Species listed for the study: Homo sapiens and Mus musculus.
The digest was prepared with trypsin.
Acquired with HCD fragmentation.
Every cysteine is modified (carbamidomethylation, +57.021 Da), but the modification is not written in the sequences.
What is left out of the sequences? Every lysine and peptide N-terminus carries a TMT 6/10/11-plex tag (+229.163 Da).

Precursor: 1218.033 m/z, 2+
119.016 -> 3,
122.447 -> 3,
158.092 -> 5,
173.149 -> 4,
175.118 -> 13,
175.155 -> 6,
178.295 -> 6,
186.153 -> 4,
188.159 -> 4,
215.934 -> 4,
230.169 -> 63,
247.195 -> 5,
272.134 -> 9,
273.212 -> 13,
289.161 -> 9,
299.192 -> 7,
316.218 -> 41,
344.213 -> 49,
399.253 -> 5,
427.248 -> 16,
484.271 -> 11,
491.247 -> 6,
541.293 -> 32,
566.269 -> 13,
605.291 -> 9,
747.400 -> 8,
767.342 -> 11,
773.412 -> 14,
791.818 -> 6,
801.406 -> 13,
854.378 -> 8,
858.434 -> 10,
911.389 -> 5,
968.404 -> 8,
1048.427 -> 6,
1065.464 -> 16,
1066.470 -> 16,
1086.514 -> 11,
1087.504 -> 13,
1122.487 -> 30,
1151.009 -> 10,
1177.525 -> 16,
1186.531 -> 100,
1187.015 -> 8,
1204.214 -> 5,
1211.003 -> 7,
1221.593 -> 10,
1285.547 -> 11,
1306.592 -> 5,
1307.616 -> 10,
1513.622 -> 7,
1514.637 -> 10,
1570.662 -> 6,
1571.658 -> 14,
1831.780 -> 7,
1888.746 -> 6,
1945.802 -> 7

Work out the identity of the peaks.
175.118 -> y1 | 289.161 -> y3 | 566.269 -> y6 | 767.342 -> y9 | 854.378 -> y10 | 911.389 -> y11 | 968.404 -> y12 | 1065.464 -> y13 | 1122.487 -> y14 | 1285.547 -> y15 | 1513.622 -> y18 | 1570.662 -> y19 | 344.213 -> b1 | 491.247 -> b2 | 605.291 -> b4 | 158.092 -> y1-NH3 | 272.134 -> y3-NH3 | 1048.427 -> y13-NH3 | 427.248 -> b2-CH4SO | 484.271 -> b3-CH4SO | 541.293 -> b4-CH4SO | 801.406 -> b6-CH4SO | 1086.514 -> b10-CH4SO | 1306.592 -> b12-CH4SO | 316.218 -> a1 | 230.169 -> tag ion | 1066.470 -> y13 iso1 | 1514.637 -> y18 iso1

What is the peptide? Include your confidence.
NM(ox)GGPYGGGNYGPGGSGGSGGYGGR (high)

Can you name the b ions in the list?
b1, b2 and b4.

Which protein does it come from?
Heterogeneous nuclear ribonucleoproteins A2/B1 (HNRNPA2B1, P22626, Homo sapiens), residues 326 to 350; it is shared, with other genes numbering 1.

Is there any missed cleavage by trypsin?
None.